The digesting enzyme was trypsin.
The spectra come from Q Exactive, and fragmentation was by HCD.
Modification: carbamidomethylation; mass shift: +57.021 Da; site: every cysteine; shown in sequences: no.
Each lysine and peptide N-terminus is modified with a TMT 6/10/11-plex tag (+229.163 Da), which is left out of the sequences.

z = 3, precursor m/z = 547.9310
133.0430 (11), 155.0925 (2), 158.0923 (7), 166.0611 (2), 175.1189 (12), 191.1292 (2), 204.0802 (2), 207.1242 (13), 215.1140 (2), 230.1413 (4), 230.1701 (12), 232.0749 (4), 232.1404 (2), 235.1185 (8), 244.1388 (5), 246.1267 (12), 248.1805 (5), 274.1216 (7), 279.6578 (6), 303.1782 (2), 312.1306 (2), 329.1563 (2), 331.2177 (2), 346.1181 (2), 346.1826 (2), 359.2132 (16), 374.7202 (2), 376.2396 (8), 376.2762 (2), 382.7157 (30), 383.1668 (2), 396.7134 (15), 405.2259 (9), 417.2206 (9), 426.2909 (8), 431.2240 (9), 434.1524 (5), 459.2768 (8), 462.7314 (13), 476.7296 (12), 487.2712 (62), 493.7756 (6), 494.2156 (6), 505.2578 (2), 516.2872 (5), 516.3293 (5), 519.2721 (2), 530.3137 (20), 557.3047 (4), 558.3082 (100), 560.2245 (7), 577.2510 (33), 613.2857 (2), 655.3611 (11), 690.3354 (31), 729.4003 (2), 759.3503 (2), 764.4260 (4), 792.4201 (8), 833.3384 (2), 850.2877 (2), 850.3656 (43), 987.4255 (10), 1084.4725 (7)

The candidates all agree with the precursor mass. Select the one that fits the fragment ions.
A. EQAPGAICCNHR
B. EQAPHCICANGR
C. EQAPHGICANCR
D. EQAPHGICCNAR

The answer is EQAPHCICANGR, option B. Number of matched b and y ions: 8 for A, 18 for B, 11 for C and 11 for D.

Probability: 99%
Annotation:
133.04  imm(C(cam))
158.09  y1-NH3
175.12  y1
204.08  int(CA-CO)
207.12  int(PH-CO)
215.11  y2-NH3
230.17  cleaved tag
232.07  int(CA)
232.14  y2
235.12  int(PH)
246.13  int(CI-CO)
274.12  int(CI)
329.16  y3-NH3
331.22  a1
346.12  int(CAN)
346.18  y3
359.21  b1
396.71  b5²⁺
417.22  y4
434.15  int(CIC)
459.28  a2
476.73  b6²⁺
487.27  b2
494.22  y8²⁺
530.31  a3
558.31  b3
560.22  y5-NH3
577.25  y5
613.29  b8²⁺
655.36  b4
690.34  y6
764.43  a5
792.42  b5
833.34  y7-NH3
850.37  y7
987.43  y8
1084.47  y9